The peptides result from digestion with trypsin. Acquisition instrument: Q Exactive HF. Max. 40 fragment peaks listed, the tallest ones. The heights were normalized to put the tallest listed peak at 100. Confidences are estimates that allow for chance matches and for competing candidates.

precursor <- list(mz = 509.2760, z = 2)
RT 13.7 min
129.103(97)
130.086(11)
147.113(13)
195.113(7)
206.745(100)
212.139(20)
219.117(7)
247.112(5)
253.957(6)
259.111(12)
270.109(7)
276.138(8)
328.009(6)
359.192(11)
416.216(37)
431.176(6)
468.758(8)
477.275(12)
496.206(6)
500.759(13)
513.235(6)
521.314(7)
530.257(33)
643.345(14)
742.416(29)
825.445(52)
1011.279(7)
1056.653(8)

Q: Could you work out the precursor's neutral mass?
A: Applying (m/z − 1.00728) × 2 yields 1016.537 Da.

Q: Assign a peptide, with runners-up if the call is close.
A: KM[Oxidation]VLNGPDK
Estimated confidence: 99%

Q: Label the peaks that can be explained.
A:
y1-H2O: 129.103
y1-NH3: 130.086
y1: 147.113
b2-CH4SO: 212.139
b2-NH3: 259.111
internal GPD: 270.109
b2: 276.138
y3: 359.192
y4: 416.216
prec-CH4SO++: 477.275
prec-NH3++: 500.759
y5-NH3: 513.235
y5: 530.257
y6: 643.345
y7: 742.416
y8-CH4SO: 825.445

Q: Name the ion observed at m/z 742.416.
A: Peak at m/z 742.416, assigned y7: the last 7 residues (VLNGPDK), charge 1+.

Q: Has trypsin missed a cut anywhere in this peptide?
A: The chain stayed uncut after K1, which makes 1.